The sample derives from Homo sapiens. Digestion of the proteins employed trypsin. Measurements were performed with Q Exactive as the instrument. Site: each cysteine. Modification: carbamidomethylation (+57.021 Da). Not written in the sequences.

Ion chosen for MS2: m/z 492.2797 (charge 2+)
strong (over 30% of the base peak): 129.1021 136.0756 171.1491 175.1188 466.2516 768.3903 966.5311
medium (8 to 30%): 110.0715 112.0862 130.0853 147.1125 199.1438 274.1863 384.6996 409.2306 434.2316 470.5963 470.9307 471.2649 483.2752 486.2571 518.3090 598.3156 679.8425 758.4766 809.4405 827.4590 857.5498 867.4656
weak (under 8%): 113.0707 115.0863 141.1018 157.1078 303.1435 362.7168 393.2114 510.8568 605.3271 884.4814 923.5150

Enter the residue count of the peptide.
The peptide is 8 residues long.

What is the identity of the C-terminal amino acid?
Arginine [R].

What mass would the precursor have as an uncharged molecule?
982.545 Da, obtained as 2 × (m/z − 1.00728).

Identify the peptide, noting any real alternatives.
VVYRPHGR, probability 95%

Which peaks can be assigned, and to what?
mz,ion
110.0715,imm. H
112.0862,imm. R-NH3
136.0756,imm. Y
157.1078,y1-H2O+
171.1491,a2+
175.1188,y1+
199.1438,b2+
384.6996,y6-NH3++
393.2114,y6++
434.2316,y7-NH3++
466.2516,y4+
483.2752,precursor-H2O++
518.3090,b4+
605.3271,y5-NH3+
768.3903,y6-NH3+
809.4405,b7+
867.4656,y7-NH3+
884.4814,y7+

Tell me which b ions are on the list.
b2, b4 and b7.